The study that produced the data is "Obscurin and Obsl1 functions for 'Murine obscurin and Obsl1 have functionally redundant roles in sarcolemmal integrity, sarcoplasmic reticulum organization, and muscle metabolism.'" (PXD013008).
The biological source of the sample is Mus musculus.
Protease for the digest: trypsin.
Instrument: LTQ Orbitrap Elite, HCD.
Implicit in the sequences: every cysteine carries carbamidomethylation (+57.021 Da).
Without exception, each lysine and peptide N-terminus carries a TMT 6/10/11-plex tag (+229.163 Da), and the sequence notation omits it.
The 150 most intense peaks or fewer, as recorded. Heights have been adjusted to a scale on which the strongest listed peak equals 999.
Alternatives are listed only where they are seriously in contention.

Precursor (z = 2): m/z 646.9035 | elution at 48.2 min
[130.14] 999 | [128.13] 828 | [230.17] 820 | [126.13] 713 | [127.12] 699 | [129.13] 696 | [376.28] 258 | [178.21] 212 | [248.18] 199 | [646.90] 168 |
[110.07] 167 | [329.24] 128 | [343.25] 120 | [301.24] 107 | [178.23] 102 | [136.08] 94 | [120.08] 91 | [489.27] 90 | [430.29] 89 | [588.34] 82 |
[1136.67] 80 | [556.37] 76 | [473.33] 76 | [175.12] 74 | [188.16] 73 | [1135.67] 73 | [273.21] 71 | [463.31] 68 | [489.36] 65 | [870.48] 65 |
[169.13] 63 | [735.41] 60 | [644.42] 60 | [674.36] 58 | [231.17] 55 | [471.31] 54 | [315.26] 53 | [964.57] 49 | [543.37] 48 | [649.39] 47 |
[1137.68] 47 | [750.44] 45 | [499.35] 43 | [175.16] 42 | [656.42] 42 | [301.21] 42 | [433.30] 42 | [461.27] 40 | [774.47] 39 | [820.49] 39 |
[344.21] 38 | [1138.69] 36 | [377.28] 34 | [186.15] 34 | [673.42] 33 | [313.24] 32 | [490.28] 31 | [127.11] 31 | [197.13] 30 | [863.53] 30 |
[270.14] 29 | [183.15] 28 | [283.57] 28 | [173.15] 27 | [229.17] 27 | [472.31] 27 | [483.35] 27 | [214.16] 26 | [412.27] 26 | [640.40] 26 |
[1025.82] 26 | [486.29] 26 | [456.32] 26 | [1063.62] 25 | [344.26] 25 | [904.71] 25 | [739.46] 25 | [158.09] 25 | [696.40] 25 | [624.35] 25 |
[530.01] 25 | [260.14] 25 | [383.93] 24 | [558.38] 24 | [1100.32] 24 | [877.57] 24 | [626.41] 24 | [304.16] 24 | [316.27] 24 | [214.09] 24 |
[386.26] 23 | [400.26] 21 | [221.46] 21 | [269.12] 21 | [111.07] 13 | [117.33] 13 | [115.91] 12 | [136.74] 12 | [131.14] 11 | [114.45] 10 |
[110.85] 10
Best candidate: VTITWSK, very high
Mods: only the fixed ones; Calculated mass: 1291.7906 Da; Cleavages seen: 6 of 6; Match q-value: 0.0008; Organism: Mus musculus
Matched peaks: tag reporter (126.13), tag reporter (127.12), tag reporter (128.13), tag reporter (129.13), tag reporter (130.14), tag reporter (131.14), cleaved tag (230.17), cleaved tag 13C (231.17), a1 (301.24), b1 (329.24), y1 (376.28), y1 13C (377.28), b2-H2O (412.27), b2 (430.29), y2 (463.31), b3 (543.37), b4-H2O (626.41), b4 (644.42), p 2+ (646.90), y3 (649.39), y4 (750.44), y5 (863.53), y6 (964.57)